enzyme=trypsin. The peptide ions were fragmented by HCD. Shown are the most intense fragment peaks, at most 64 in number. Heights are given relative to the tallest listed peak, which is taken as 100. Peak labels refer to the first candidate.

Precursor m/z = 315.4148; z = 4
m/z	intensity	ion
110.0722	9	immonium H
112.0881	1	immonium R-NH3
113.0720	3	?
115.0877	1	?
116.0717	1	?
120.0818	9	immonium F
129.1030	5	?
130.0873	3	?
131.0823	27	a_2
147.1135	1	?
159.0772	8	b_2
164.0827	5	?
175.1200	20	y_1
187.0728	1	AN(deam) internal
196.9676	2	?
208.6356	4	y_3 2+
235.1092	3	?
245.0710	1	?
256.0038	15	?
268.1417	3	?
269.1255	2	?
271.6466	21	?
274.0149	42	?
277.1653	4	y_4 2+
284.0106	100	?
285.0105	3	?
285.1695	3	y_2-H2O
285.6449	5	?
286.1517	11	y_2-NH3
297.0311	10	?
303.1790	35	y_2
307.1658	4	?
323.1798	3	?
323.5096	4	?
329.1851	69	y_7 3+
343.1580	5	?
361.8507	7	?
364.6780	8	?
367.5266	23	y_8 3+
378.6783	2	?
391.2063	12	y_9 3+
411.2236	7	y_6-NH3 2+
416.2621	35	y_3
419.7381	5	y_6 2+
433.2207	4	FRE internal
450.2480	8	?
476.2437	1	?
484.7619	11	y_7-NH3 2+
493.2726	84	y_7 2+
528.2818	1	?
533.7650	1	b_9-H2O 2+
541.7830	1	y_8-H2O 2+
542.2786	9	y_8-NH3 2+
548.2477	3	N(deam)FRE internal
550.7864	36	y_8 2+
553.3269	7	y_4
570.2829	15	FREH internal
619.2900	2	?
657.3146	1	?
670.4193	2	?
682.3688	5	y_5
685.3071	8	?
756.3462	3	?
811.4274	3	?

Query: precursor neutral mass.
Using (m/z − 1.00728) × 4, the mass is 1257.630 Da.

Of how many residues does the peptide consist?
Residue count: 10.

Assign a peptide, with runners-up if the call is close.
1) SAN(deam)FREHIQR (confidence 0.99)

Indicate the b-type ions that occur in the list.
b2.

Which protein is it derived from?
E3 ubiquitin-protein ligase RNF114 (RNF114, Q9Y508), residues 188 to 197.

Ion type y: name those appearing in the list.
y1, y2, y3, y4, y5, y6, y7, y8 and y9.

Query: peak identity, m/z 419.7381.
m/z 419.7381 is due to y_6 2+, that is, the last 6 residues (REHIQR), charge 2+.